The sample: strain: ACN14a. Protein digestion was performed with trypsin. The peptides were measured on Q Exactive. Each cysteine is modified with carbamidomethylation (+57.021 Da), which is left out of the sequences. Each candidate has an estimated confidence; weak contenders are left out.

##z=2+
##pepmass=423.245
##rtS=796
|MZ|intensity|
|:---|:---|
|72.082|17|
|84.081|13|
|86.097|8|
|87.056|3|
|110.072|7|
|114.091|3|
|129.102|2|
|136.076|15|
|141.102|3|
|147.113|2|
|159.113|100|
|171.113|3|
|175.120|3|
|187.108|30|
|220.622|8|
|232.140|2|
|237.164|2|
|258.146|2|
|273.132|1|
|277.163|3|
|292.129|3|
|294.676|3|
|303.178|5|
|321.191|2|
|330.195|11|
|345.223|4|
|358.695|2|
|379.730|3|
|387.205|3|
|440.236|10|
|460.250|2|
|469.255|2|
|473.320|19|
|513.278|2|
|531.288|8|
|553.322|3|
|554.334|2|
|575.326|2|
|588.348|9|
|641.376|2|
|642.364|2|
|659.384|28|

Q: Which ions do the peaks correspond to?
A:
immonium V 72.082
immonium K-NH3 84.081
immonium L/I 86.097
y1-H2O 129.102
y1 147.113
a2 159.113
internal VA 171.113
b2 187.108
y4^2 237.164
b3 258.146
y5^2 294.676
y6-H2O^2 321.191
y6^2 330.195
y7^2 379.730
y4 473.320
y5 588.348
y6-H2O 641.376
y6 659.384

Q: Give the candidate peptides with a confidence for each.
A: SVADGLRK
Confidence: 99%

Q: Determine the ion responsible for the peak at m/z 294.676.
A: For m/z 294.676, the assignment is y5^2: the last 5 residues (DGLRK), charge 2+.

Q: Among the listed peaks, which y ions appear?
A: y1, y4, y5, y6 and y7.

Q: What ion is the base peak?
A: At m/z 159.113: a2, corresponding to the first 2 residues (SV), charge 1+, minus CO.

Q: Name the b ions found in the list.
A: b2 and b3.